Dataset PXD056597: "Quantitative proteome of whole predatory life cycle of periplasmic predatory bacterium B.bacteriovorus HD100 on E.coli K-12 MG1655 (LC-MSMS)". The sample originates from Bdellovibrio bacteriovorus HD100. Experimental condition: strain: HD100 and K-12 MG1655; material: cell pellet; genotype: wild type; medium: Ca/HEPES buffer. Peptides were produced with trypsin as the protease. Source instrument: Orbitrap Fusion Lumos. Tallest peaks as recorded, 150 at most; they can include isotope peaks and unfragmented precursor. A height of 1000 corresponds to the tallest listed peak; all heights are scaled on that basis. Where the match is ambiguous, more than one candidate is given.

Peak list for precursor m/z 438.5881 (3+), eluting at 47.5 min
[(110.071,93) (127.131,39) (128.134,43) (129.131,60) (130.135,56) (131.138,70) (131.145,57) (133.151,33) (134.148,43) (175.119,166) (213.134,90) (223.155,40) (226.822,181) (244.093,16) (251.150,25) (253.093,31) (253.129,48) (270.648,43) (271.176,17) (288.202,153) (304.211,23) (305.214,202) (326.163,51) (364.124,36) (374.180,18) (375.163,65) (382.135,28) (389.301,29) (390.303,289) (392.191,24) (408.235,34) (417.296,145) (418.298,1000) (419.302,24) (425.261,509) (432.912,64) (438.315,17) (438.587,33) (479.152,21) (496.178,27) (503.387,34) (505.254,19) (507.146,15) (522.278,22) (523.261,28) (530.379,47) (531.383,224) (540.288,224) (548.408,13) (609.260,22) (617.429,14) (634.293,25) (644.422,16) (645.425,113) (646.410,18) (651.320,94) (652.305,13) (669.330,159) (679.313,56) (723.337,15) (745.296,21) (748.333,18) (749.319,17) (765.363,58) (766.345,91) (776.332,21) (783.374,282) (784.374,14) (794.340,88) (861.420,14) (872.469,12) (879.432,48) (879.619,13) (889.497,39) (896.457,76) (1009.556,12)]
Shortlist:
* (tmtpro)-LINEDHIR: high, 99%
Modified residues: a TMTpro tag on the N-terminus; Elemental formula: C51[13C]7H97N15[15N]2O17; Mass error: +0.1 ppm; Matched intensity: 83%; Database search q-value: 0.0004; Protein match: Phosphate-specific transport system accessory protein PhoU (phoU, Q6MP49); Order not shown by the fragments: none
Peak labels: 175.119 is y1 +R, 288.202 is y2 +I, 425.261 is y3 +H, 213.134 is y3²⁺, 540.288 is y4 +D, 270.648 is y4²⁺, 669.330 is y5 +E, 783.374 is y6 +N, 392.191 is y6²⁺, 896.457 is y7 +I, 418.298 is b1 +(tmtpro)-L, 531.383 is b2 +I, 645.425 is b3 +N, 889.497 is b5 +ED, 271.176 is y2-NH3, 408.235 is y3-NH3, 522.278 is y4-H2O, 523.261 is y4-NH3, 651.320 is y5-H2O, 652.305 is y5-NH3, 326.163 is y5-H2O²⁺, 765.363 is y6-H2O, 766.345 is y6-NH3, 879.432 is y7-NH3, 872.469 is b5-NH3, 390.303 is a1, 503.387 is a2, 617.429 is a3, 432.912 is prec-NH3³⁺, 438.587 is prec³⁺, 223.155 is internal HI-CO, 244.093 is internal NE, 251.150 is internal HI, 253.093 is internal DH, 364.124 is internal EDH-H2O, 382.135 is internal EDH, 496.178 is internal NEDH, 110.071 is imm(H), 305.214 is whole tag, 127.131 is tag reporter, 128.134 is tag reporter, 129.131 is tag reporter, 130.135 is tag reporter, 131.138 is tag reporter, 131.145 is tag reporter, 133.151 is tag reporter, 134.148 is tag reporter, 419.302 is b1 iso1, 784.374 is y6 iso1